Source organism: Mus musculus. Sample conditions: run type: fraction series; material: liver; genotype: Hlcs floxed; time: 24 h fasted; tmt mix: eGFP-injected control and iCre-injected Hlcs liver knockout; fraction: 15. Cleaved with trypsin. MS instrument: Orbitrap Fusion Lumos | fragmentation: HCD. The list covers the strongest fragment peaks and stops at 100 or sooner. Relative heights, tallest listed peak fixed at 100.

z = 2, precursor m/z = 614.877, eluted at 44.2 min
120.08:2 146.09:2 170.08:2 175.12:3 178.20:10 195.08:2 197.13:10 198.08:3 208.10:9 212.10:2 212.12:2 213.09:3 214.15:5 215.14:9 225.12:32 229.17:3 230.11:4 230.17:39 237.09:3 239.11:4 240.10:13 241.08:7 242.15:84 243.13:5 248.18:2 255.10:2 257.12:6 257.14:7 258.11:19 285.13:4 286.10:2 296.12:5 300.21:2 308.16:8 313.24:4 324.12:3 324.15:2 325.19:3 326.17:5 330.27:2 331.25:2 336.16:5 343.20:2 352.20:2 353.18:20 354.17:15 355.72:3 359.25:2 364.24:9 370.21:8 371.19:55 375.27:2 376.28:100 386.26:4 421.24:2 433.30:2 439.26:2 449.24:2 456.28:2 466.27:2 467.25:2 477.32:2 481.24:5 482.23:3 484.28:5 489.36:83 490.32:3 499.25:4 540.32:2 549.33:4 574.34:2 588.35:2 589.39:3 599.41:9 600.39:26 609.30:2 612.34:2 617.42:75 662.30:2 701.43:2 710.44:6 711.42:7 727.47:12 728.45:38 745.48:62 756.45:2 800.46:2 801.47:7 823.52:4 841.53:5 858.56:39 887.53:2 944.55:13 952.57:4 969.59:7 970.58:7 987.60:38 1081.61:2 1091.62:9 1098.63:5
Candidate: LQELQQLK(+229.16)
Confidence: 99%
Alternative assignments: none
Mods: a TMT 6/10/11-plex tag on K8; Elemental formula: C52[13C]4H98N13[15N]O16; Matched intensity: 78%; Species: Mus musculus; Observed mass: 1227.739 Da; Order not fixed by the main ion series: L1-Q2
Fragment assignments:
214.15  a2
215.14  int(EL-CO)
225.12  b2-NH3
230.11  int(QE-CO)
230.17  intact tag
240.10  int(QE-H2O)
242.15  b2
243.13  int(EL)
257.12  int(QQ)
258.11  int(QE)
343.20  a3
353.18  b3-H2O
354.17  b3-NH3
359.25  y1-NH3
370.21  int(LQQ)
371.19  b3
376.28  y1
456.28  a4
466.27  b4-H2O
467.25  b4-NH3
484.28  b4
489.36  y2
499.25  int(QELQ)
549.33  y7-H2O++
599.41  y3-H2O
600.39  y3-NH3
612.34  b5
617.42  y3
727.47  y4-H2O
728.45  y4-NH3
745.48  y4
841.53  y5-NH3
858.56  y5
969.59  y6-H2O
970.58  y6-NH3
987.60  y6
1098.63  y7-NH3